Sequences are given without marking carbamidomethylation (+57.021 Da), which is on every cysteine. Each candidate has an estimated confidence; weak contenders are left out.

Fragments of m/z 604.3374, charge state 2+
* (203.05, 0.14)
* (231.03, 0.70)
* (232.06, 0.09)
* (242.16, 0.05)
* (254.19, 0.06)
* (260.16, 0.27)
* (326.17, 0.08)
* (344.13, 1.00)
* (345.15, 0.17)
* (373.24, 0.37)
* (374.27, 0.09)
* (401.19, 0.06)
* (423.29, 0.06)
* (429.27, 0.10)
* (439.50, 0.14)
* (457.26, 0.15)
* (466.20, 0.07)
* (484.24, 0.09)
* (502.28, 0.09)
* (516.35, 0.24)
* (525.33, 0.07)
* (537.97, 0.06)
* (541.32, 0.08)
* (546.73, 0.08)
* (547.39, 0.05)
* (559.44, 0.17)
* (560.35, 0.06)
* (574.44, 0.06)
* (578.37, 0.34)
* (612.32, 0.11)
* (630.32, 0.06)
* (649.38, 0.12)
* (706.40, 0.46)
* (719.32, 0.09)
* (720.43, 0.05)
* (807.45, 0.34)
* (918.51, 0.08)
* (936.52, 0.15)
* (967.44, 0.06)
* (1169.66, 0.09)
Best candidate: ASIETGAPILVH (secure, 99%)
PTMs: none; Molecular formula: C54H90N14O17; Calculated mass: 1206.6608 Da; Precursor mass error: -0.5 ppm; Precursor neutral mass: 1206.660 Da
Interpreted peaks: 254.19 [b3-H2O+], 373.24 [a4+], 401.19 [b4+], 484.24 [b5-H2O+], 502.28 [b5+], 516.35 [y10-H2O++], 525.33 [y10++], 541.32 [b6-H2O+], 578.37 [y5+], 612.32 [b7-H2O+], 630.32 [b7+], 649.38 [y6+], 706.40 [y7+], 807.45 [y8+], 918.51 [y9-H2O+], 936.52 [y9+]

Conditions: Species listed for the study: Mesomycoplasma hyopneumoniae 232 and Mycoplasma feriruminatoris. The digest was prepared with trypsin. Which instrument and fragmentation? LTQ Orbitrap Velos and CID. Expect fragment mass errors of up to 0.5 m/z.